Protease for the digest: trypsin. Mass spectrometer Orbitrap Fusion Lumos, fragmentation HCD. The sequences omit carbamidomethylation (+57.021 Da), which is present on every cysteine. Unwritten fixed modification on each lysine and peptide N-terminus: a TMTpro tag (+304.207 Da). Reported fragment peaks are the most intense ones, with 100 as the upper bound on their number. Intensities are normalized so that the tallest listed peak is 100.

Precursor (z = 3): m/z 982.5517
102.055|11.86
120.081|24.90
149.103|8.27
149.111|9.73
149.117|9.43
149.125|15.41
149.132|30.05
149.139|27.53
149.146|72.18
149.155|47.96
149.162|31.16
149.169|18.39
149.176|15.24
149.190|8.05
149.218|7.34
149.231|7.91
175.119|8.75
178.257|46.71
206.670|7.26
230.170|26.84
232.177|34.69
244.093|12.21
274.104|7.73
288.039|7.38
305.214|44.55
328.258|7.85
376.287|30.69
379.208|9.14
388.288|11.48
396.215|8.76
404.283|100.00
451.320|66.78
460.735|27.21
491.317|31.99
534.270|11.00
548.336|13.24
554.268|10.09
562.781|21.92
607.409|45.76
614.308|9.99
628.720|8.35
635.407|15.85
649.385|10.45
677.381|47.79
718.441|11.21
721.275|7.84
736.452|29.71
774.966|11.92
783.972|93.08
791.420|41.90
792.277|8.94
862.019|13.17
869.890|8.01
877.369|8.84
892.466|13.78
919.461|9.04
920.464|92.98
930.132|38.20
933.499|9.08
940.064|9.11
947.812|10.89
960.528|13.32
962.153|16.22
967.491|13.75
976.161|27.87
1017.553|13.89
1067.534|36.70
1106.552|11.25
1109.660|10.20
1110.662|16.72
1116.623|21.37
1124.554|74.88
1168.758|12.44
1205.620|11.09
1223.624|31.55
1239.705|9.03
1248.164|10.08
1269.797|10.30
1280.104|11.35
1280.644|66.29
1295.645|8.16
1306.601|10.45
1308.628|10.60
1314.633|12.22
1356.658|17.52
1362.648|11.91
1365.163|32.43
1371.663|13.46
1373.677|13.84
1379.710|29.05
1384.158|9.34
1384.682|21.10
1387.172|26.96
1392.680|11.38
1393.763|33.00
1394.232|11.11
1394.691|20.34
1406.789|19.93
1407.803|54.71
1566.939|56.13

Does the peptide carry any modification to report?
No modifications to list.

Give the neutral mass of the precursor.
First m/z − 1.00728, then × 3: 2944.633 Da.

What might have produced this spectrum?
VSGENEFGVGVPAETKEGVK (prob. 99%)

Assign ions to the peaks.
404.283 → b1
783.972 → y9(2+)
920.464 → b6
1124.554 → b8
451.320 → y1
1280.644 → b10
1566.939 → y9
677.381 → b4
607.409 → y3
305.214 → intact tag
791.420 → b5
1067.534 → b7
491.317 → b2
1223.624 → b9
376.287 → a1
736.452 → y4
1379.710 → b11
120.081 → immonium F
635.407 → y6(2+)
892.466 → a6
960.528 → int(PAETKE)
548.336 → b3
862.019 → y11(2+)
1168.758 → y5
244.093 → int(EN)
774.966 → y9-H2O(2+)
102.055 → immonium E
1106.552 → b8-H2O
718.441 → y4-H2O
1205.620 → b9-H2O
649.385 → a4
1269.797 → y6
1248.164 → b19(2+)
940.064 → y13(2+)
274.104 → int(SGE)

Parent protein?
Titin (Ttn, A2ASS6), residues 28140 to 28159.